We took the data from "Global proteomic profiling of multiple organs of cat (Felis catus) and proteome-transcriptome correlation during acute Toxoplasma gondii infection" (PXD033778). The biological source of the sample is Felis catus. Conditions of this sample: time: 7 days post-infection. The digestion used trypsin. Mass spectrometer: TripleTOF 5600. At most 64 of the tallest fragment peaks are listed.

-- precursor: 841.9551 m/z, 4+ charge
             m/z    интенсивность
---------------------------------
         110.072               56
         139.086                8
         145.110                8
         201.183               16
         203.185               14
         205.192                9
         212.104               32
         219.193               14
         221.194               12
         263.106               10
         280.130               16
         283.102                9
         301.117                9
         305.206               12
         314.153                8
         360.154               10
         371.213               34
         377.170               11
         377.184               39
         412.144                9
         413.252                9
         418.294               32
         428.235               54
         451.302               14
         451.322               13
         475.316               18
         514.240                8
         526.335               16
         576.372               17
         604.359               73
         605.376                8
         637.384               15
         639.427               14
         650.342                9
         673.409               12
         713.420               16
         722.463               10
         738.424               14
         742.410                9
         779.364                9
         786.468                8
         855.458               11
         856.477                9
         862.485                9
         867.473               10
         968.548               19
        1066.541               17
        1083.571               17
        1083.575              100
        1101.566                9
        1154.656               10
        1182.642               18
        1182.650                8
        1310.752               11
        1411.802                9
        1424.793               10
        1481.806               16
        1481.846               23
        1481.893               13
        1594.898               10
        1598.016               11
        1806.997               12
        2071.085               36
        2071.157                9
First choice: (+304.21)-SEEIK(+304.21)DTAIQTMDLVSQETGEK(+304.21) 0.90
Modifications: an iTRAQ 8-plex tag on the N-terminus, an iTRAQ 8-plex tag on K5 and an iTRAQ 8-plex tag on K22
Formula: C122[13C]21H242N35[15N]3O51S
Precursor mass error: +1.9 ppm
Bonds covered: 9 of 21
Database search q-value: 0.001
Protein match: non-specific serine/threonine protein kinase (SLK, A0ABI7VZE5)
Protein positions: 488-509
Taxon: Felis catus
Neutral mass: 3363.791 Da
Residues whose order the peaks leave open: S1-E3, I4-D6, A8-Q10, T11-D13, L14-Q17, G20-E21
Peak annotations: y1 (451.32), y3 (637.38), b3 (650.34), y4 (738.42), b10^2 (862.49), y5 (867.47), b14-H2O^2 (1083.58), b6 (1310.75), b7 (1411.80), b11-H2O (1807.00), b13 (2071.09)